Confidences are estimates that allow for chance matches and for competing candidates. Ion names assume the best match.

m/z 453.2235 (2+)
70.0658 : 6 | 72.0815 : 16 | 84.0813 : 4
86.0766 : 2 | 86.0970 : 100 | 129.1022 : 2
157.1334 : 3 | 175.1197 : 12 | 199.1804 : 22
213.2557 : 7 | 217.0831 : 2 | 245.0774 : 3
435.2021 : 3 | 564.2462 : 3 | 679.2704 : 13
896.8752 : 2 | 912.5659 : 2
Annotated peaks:
175.1197 y1
435.2021 y3
564.2462 y4
679.2704 y5
199.1804 a2
217.0831 internal-DE-CO
245.0774 internal-DE
86.0970 imm. L/I
Putative peptide: LLDEMER - high, 99%
Molecular formula: C37H64N10O14S; Calculated monoisotopic mass: 904.4324 Da; Precursor error: +0.0 ppm; Matched intensity: 78%; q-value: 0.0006

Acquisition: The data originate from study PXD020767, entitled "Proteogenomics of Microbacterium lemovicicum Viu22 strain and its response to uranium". Sample source (organism): Microbacterium sp. LEw-1055. Conditions of this sample: strain: Viu22. The proteins had been digested by trypsin. Spectra from Q Exactive HF.